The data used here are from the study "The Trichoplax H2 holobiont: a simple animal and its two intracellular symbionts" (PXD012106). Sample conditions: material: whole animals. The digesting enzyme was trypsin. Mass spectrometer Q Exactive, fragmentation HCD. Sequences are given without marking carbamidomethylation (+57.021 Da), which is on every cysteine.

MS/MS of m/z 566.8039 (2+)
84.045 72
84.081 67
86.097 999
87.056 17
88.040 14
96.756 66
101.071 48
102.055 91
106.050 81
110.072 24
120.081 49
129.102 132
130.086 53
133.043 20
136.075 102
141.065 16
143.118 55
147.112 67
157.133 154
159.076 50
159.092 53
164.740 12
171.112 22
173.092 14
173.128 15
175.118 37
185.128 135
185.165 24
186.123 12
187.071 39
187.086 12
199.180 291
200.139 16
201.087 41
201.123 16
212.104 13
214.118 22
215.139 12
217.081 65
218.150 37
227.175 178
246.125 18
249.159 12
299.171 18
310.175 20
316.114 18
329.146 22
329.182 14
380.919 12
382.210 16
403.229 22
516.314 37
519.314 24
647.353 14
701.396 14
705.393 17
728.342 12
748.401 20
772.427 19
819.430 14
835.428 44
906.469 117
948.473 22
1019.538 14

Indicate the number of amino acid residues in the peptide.
10 amino acid residues.

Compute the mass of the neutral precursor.
Take the m/z, subtract 1.00728, multiply what remains by 2, and you get 1131.593 Da.

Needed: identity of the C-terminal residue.
Lysine [K].

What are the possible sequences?
IAENWSTLAK (confident)

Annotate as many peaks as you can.
imm(L/I): 86.10
a2: 157.13
b2: 185.13
y1-18: 129.10
imm(E): 102.06
imm(E-18): 84.05
imm(K-17): 84.08
y1: 147.11
imm(W): 159.09
y1-17: 130.09
AE internal: 201.09
y2: 218.15
y5: 519.31
y8: 948.47
y6: 705.39
imm(N): 87.06
y2-18: 200.14
y2-17: 201.12
y7: 819.43
AE-28 internal: 173.09
TL internal: 215.14
Likely also present: ILASTMLGQAK (2+, m/z 566.82): b2 227.18, y4 403.23, y5 516.31, y6 647.35, y7 748.40, y8 835.43, y9 906.47